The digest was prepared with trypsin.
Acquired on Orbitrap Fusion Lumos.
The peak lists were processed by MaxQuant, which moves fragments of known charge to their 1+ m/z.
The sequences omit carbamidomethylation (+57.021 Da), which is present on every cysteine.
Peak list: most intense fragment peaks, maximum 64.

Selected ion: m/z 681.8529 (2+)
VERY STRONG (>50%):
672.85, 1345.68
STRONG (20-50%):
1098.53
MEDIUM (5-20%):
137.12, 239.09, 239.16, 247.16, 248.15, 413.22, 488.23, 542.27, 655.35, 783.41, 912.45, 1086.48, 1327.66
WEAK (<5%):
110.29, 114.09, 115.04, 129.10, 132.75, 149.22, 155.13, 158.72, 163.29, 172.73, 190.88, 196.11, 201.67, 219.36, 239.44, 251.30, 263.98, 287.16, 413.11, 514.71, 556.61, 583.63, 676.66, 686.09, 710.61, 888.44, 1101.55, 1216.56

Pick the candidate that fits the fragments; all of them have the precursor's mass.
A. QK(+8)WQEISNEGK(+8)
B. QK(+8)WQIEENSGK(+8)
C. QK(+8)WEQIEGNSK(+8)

QK(+8)WEQIEGNSK(+8), option C.

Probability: 0.99
Assignments:
y1 155.13
y4 413.22
y5 542.27
y6 655.35
y7 783.41
y8 912.45
y9 1098.53
y1-H2O 137.12
b2-H2O 247.16
b2-NH3 248.15
precursor-H2O++ 672.85